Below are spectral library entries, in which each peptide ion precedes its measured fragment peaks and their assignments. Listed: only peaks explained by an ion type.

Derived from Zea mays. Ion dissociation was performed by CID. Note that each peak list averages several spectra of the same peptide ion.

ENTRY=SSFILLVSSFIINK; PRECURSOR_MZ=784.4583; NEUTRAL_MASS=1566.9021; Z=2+
261.1521 = 12 (y2) / 304.1200 = 27 (b3-H2O) / 322.1352 = 34 (b3) / 407.2247 = 20 (a4) / 417.2096 = 10 (b4-H2O)
435.2164 = 55 (b4) / 487.3160 = 10 (y4) / 520.3045 = 20 (a5) / 530.2870 = 20 (b5-H2O) / 548.2975 = 53 (b5)
633.3901 = 16 (a6) / 634.3802 = 25 (y5) / 643.3722 = 24 (b6-H2O) / 661.3849 = 38 (b6) / 721.4109 = 21 (y6)
808.4443 = 97 (y7) / 907.5133 = 100 (y8) / 1020.5927 = 67 (y9) / 1063.5785 = 11 (b10-H2O) / 1133.6700 = 37 (y10)
1134.6758 = 44 (y10 isotope) / 1246.7672 = 8 (y11)
Estimated confidence: secure, 99%

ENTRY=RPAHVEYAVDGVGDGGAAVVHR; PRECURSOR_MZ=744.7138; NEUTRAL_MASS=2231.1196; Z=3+
325.1900 = 6 (b3) / 336.1922 = 7 (internal-VVH) / 383.7165 = 9 (y8 2+) / 411.2329 = 8 (y3) / 427.2120 = 15 (b7 2+)
427.7191 = 15 (b7 2+ isotope) / 449.2004 = 8 (internal-YAVD) / 462.2407 = 7 (b4) / 462.7348 = 12 (b8 2+) / 569.7834 = 36 (b10 2+)
581.3431 = 22 (y5) / 598.2878 = 45 (b11 2+) / 652.3773 = 13 (y6) / 654.8176 = 6 (y14 2+) / 667.8328 = 7 (b13-NH3 2+)
673.3384 = 9 (b6-NH3) / 676.3429 = 10 (b13 2+) / 690.3557 = 22 (b6) / 709.3971 = 18 (y7) / 738.7012 = 15 (p-H2O 3+)
766.4183 = 46 (y8) / 881.4419 = 47 (y9) / 924.4488 = 14 (b8) / 938.4675 = 100 (y10) / 1023.5226 = 15 (b9)
1037.5482 = 13 (y11) / 1138.5645 = 16 (b10) / 1195.5677 = 6 (b11) / 1196.5787 = 7 (b11 isotope)
Estimated confidence: secure, 99%

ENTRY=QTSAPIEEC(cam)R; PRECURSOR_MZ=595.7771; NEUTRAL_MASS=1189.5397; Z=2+
230.1088 = 3 (b2) / 299.1298 = 3 (b3-H2O) / 300.1135 = 4 (b3-NH3) / 317.1392 = 3 (b3) / 335.1432 = 5 (y2)
370.1646 = 8 (b4-H2O) / 371.1513 = 4 (b4-NH3) / 388.1756 = 3 (b4) / 402.1821 = 15 (y6 2+) / 437.7018 = 3 (y7 2+)
464.1846 = 8 (y3) / 586.7626 = 54 (p-H2O 2+) / 593.2260 = 22 (y4) / 706.3082 = 17 (y5) / 785.3514 = 2 (y6-H2O)
786.3365 = 5 (y6-NH3) / 803.3596 = 100 (y6) / 838.3830 = 2 (b8-H2O) / 874.3963 = 17 (y7) / 961.4267 = 41 (y8)
1044.4613 = 2 (y9-H2O) / 1062.4749 = 9 (y9)
Estimated confidence: secure, 99%

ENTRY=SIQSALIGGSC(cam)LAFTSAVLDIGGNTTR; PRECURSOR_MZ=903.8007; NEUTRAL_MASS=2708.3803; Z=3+
329.1766 = 13 (b3) / 469.2323 = 32 (b5-H2O) / 487.2451 = 28 (b5) / 548.2701 = 37 (y5) / 572.3302 = 8 (a6)
582.3145 = 29 (b6-H2O) / 600.3268 = 66 (b6) / 605.2912 = 88 (y6) / 695.3958 = 26 (b7-H2O) / 713.4094 = 56 (b7)
718.3737 = 43 (y7) / 752.4209 = 8 (b8-H2O) / 770.4272 = 21 (b8) / 833.3999 = 100 (y8) / 946.4820 = 91 (y9)
1045.5510 = 39 (y10) / 1055.5200 = 14 (y21 2+) / 1116.5872 = 16 (y11) / 1117.5902 = 18 (y11 isotope) / 1203.6193 = 16 (y12)
1304.6700 = 13 (y13)
Estimated confidence: secure, 99%